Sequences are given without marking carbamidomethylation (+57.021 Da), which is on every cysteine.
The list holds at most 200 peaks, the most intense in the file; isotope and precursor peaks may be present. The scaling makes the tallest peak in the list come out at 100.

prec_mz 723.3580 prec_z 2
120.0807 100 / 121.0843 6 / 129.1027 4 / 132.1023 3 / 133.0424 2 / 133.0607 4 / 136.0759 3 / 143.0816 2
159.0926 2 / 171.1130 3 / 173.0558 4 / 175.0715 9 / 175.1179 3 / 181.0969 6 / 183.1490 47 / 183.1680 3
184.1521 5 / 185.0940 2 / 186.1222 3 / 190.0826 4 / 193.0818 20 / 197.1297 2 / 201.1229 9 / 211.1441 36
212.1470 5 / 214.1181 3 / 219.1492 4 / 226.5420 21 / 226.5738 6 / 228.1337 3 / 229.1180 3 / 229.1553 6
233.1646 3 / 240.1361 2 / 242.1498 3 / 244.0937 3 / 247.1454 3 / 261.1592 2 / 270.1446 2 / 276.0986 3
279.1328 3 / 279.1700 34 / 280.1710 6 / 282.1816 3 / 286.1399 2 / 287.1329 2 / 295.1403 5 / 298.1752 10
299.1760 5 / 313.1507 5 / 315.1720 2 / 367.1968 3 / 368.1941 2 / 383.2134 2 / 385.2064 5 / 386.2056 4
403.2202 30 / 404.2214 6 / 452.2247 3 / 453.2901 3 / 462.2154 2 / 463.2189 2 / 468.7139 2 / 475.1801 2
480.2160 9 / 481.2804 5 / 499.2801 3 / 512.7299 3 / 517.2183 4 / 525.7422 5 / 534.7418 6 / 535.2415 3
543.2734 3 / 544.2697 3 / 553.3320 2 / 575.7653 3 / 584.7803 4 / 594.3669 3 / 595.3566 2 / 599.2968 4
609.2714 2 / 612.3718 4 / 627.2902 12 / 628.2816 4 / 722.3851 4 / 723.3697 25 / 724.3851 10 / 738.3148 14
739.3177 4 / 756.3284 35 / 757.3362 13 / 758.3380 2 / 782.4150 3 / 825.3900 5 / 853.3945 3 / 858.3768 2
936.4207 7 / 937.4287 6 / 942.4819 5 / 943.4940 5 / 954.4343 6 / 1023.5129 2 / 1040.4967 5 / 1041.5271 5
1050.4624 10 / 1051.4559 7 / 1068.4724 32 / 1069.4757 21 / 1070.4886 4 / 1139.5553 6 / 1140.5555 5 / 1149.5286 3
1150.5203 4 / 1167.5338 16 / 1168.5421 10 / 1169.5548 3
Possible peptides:
#1 ENVHFEPTNVFL | high, 99%
PTMs: none
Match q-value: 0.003
Precursor neutral mass: 1444.701 Da
Explained peaks:
Imm-F 120.08
Imm-F 13C 121.08
y1 132.10
internal-NV-CO 186.12
internal-NV 214.12
internal-VF-CO 219.15
b2 244.09
internal-VF 247.15
y2-H2O 261.16
y2 279.17
y2 13C 280.17
internal-PTN-H2O 295.14
internal-PTN 313.15
a3 315.17
a4 452.22
b4-H2O 462.22
b8-H2O 2+ 468.71
b4 480.22
b9-H2O 2+ 525.74
b9 2+ 534.74
b9 2+ 13C 535.24
y9-H2O 2+ 543.27
b10-NH3 2+ 575.77
a5 599.30
b5-H2O 609.27
b5 627.29
b6-H2O 738.31
b6-H2O 13C 739.32
b6 756.33
b6 13C 757.34
b6 13C2 758.34
a7 825.39
b7 853.39
b8-H2O 936.42
b8-H2O 13C 937.43
b8 954.43
b9-H2O 1050.46
b9 1068.47
b9 13C 1069.48
a10 1139.56
a10 13C 1140.56
b10-H2O 1149.53
b10-NH3 1150.52
b10 1167.53
b10 13C 1168.54
b10 13C2 1169.55

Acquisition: This sample is of Fervidobacterium changbaicum origin. Conditions of this sample: strain: CBS-1; genome: CP026721. Proteolysis: trypsin. Analysis was carried out on Orbitrap Exploris 480.